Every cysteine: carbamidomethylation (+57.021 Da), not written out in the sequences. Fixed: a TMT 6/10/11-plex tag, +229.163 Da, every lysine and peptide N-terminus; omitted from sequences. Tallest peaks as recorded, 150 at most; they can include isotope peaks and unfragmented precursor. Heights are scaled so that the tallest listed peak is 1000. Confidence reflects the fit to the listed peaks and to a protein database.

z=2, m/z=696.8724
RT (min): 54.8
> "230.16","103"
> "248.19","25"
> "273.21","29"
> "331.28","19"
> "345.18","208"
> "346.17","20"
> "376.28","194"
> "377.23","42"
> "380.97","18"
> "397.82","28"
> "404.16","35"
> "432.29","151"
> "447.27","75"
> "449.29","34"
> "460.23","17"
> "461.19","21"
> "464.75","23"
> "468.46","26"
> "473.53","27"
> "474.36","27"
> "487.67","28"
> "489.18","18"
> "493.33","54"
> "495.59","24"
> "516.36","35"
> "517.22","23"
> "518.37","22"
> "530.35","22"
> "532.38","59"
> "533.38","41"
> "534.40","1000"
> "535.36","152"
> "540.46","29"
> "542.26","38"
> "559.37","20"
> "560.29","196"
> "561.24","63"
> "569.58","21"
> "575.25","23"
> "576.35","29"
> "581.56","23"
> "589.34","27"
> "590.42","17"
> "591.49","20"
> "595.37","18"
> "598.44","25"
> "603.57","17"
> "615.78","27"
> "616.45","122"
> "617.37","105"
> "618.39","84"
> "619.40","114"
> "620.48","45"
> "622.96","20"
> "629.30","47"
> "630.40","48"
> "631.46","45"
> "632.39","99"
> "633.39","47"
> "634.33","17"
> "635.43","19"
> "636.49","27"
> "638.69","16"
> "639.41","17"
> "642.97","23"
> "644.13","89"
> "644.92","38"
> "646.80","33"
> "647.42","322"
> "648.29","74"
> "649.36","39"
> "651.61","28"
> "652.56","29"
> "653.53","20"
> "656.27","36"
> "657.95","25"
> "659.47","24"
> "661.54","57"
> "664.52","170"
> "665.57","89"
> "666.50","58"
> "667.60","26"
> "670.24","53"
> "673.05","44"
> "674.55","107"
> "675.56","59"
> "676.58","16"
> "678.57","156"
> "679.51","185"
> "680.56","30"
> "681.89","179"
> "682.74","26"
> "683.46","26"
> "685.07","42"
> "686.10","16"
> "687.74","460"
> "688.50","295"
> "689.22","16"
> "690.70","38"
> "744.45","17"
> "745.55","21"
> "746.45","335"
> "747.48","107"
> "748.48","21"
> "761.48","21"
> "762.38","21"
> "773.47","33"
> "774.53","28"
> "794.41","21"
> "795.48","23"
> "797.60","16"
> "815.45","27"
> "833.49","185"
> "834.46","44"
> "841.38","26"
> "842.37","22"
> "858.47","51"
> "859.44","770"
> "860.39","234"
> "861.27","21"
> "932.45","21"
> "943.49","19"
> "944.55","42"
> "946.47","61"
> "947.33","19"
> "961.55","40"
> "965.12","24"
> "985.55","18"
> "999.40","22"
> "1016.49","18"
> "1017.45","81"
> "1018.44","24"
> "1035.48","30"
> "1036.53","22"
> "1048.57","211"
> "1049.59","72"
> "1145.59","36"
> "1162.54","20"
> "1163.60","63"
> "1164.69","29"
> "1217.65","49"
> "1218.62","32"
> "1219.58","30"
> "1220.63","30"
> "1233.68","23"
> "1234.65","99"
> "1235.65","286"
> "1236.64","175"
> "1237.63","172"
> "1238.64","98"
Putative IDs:
#1 DSQSPDSAK: 0.99
Monoisotopic mass: 1391.7298 Da | Error: +0.3 ppm | Cleavages seen: 7 of 8 | Neutral mass: 1391.730 Da | Residues the ladder does not order: P5-D6
Interpreted peaks:
- y3, 534.40
- b6, 859.44
- precursor-H2O^2+, 687.74
- y5, 746.45
- b4, 647.42
- b6 iso1, 860.39
- y8, 1048.57
- b1, 345.18
- b3, 560.29
- y1, 376.28
- y6, 833.49
- y3 iso1, 535.36
- b2, 432.29
- a4, 619.40
- y5 iso1, 747.48
- y4-NH3, 632.39
- b8, 1017.45
- y2, 447.27
- b4 iso1, 648.29
- y8 iso1, 1049.59
- b3 iso1, 561.24
- b7, 946.47
- a3, 532.38
- b4-NH3, 630.40
- y4-NH3 iso1, 633.39
- b4-H2O, 629.30
- y6 iso1, 834.46
- y1 iso1, 377.23
- y7-NH3, 944.55
- y7, 961.55
- b3-H2O, 542.26
- y6-H2O, 815.45
- b6-H2O, 841.38
- b8 iso1, 1018.44
- b7 iso1, 947.33

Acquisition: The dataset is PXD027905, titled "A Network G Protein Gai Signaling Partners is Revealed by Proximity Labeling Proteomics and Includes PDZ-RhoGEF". The origin of the sample is Homo sapiens. Digestion protease: trypsin. Which instrument and fragmentation? Orbitrap Fusion and CID. MS2 resolution: low (0.5 m/z tolerance).